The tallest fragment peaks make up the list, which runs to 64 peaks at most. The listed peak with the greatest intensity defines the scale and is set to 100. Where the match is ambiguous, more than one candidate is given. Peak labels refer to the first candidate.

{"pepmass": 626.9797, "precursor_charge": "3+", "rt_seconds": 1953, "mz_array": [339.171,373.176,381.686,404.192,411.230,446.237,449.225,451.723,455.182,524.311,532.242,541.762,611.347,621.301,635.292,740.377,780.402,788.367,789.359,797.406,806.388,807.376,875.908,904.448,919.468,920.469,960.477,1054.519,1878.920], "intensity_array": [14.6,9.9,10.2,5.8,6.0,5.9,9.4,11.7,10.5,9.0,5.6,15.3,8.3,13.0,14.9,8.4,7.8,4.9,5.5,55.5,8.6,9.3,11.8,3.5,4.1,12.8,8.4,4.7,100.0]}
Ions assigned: {"y7": 797.41, "b9 2+": 541.76, "b6 2+": 339.17, "precursor-NH3 3+": 621.30, "y15 2+": 875.91, "b8-NH3 2+": 451.72, "b14-H2O 2+": 807.38, "y4": 524.31, "b7": 806.39, "y6": 740.38, "y8": 960.48, "y5": 611.35, "y3": 411.23, "b7-NH3": 789.36, "b7-H2O": 788.37, "b8": 919.47}
Matches:
  KYRGGDEIYGESIYTK: 99%
PTMs: none
Monoisotopic mass: 1877.9159 Da
Precursor mass error: +0.7 ppm
Explained intensity: 49%
Cleavages seen: 9 of 15

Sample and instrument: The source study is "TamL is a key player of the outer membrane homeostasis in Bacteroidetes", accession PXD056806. Sample organism: Flavobacterium johnsoniae. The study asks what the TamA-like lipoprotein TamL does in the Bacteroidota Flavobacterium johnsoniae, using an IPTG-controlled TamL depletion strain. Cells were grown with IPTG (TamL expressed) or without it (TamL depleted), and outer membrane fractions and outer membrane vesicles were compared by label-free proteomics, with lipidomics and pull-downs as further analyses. Sample details: medium: CYE medium. The digesting enzyme was trypsin. What were the spectra measured on? timsTOF Pro.